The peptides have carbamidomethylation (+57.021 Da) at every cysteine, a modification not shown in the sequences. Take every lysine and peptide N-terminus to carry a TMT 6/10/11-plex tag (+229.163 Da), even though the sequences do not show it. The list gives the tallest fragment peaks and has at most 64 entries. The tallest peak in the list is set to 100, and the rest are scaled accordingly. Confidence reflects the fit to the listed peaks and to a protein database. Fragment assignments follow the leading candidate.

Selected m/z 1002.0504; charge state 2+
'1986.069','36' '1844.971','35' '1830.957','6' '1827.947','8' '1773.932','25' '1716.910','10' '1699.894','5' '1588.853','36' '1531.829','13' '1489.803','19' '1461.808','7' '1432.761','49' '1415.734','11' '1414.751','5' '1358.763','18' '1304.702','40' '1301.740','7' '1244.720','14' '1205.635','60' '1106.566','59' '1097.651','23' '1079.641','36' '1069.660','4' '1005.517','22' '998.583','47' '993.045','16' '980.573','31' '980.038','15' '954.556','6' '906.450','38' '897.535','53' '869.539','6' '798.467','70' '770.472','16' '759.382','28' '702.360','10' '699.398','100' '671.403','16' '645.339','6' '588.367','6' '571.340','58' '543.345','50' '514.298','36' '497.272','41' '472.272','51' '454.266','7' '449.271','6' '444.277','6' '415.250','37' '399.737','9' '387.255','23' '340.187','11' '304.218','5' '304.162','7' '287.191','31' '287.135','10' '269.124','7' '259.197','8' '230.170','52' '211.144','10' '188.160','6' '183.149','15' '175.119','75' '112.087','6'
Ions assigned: 175.119 -> y1 +R | 304.162 -> y2 +E | 514.298 -> y4 +PI | 645.339 -> y5 +M | 702.360 -> y6 +G | 759.382 -> y7 +G | 906.450 -> y8 +F | 1005.517 -> y9 +V | 1106.566 -> y10 +T | 1205.635 -> y11 +V | 1304.702 -> y12 +V | 1432.761 -> y13 +Q | 1531.829 -> y14 +V | 1588.853 -> y15 +G | 1716.910 -> y16 +Q | 287.191 -> b1 +G | 415.250 -> b2 +Q | 472.272 -> b3 +G | 571.340 -> b4 +V | 699.398 -> b5 +Q | 798.467 -> b6 +V | 897.535 -> b7 +V | 998.583 -> b8 +T | 1097.651 -> b9 +V | 1244.720 -> b10 +F | 1301.740 -> b11 +G | 1358.763 -> b12 +G | 1489.803 -> b13 +M | 287.135 -> y2-NH3 | 497.272 -> y4-NH3 | 1414.751 -> y13-H2O | 1415.734 -> y13-NH3 | 1699.894 -> y16-NH3 | 454.266 -> b3-H2O | 980.573 -> b8-H2O | 1079.641 -> b9-H2O | 259.197 -> a1 | 387.255 -> a2 | 444.277 -> a3 | 543.345 -> a4 | 671.403 -> a5 | 770.472 -> a6 | 869.539 -> a7 | 1069.660 -> a9 | 1461.808 -> a13 | 993.045 -> parent-H2O^2+ | 183.149 -> int. PI-CO | 211.144 -> int. PI | 340.187 -> int. PIE | 112.087 -> imm. R-NH3 | 230.170 -> whole tag
Interpretation: GQGVQVVTVFGGMPIER - confident, 99%
Modified residues: only the fixed ones
Chemical formula: C86[13C]4H148N23[15N]O25S
Calculated mass: 2002.0873 Da
Error: -0.5 ppm
Intensity explained: 89%
Bonds covered: 15 of 16
Taxon: Staphylococcus aureus
Neutral mass: 2002.086 Da
Residues the ladder does not order: P14-I15

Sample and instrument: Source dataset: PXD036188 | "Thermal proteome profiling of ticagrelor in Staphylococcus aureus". Species of origin: Staphylococcus aureus. The sample: tmt mix: ticagrelor doses and temperatures (2D thermal proteome profiling). Digestion enzyme: trypsin. Data were collected on Q Exactive.